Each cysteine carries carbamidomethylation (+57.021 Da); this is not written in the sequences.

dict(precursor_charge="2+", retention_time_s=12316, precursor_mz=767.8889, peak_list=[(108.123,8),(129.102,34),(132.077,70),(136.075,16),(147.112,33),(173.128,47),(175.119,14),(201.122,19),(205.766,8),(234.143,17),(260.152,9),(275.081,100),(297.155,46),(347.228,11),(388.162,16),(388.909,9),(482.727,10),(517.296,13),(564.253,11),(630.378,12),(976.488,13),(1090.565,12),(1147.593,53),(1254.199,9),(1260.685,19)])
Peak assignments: 147.112 (y1), 517.296 (y4), 630.378 (y5), 1090.565 (y9), 1147.593 (y10), 1260.685 (y11), 275.081 (b2), 388.162 (b3), 129.102 (y1-18)
Shortlist:
1. NCIGQNFALQELK 90%
Calculated mass: 1533.7610 Da; Precursor mass error: +1.5 ppm; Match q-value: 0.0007; Stretches of unproven order: N1-C2, Q5-A8, Q10-L12

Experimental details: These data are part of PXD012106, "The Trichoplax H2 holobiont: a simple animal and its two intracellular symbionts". Species sampled: Trichoplax sp. H2. Sample conditions: material: whole animals. The proteins had been digested by trypsin. Acquisition: HCD on Q Exactive.